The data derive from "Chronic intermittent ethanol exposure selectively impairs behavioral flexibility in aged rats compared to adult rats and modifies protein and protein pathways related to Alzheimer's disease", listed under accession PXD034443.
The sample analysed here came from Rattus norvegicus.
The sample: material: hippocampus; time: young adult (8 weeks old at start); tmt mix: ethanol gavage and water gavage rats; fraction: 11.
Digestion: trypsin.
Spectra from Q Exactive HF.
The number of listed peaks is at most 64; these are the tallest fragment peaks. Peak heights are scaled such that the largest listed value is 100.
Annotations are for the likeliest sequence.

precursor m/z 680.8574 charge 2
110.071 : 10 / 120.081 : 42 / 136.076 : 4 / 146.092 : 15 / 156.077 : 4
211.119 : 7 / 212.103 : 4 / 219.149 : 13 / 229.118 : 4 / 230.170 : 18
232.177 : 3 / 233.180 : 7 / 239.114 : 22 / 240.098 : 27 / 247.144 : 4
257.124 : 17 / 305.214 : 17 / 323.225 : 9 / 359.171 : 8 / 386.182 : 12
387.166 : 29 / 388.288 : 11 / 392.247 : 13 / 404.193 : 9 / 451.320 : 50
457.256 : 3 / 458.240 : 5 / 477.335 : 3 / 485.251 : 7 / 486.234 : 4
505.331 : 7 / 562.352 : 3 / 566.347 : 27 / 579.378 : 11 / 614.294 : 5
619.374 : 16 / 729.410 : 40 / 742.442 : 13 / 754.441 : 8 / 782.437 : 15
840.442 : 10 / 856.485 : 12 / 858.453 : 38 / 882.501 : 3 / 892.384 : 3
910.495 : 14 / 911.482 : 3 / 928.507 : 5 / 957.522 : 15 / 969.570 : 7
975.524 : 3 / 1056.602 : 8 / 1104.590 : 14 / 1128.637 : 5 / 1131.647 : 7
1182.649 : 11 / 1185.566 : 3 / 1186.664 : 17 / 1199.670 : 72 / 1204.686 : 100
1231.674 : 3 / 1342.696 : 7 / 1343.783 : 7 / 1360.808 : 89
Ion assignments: 451.320 y1 | 120.081 immonium F | 729.410 y3 | 858.453 y4 | 387.166 b3-NH3 | 240.098 b2-NH3 | 566.347 y2 | 239.114 b2-H2O | 257.124 b2 | 305.214 whole tag | 957.522 y5 | 1104.590 y6 | 386.182 b3-H2O | 840.442 y4-H2O | 404.193 b3 | 485.251 b4-H2O | 614.294 b5-H2O | 486.234 b4-NH3 | 136.076 immonium Y | 892.384 b7-H2O
Likeliest peptide: QQFVEYDK(tmtpro)
How sure: 99%
Also possible: none in contention
Modifications: a TMTpro tag on K8; Calculated mass: 1359.6995 Da; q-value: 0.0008; Protein match: Reticulocalbin-2 (Rcn2, Q62703)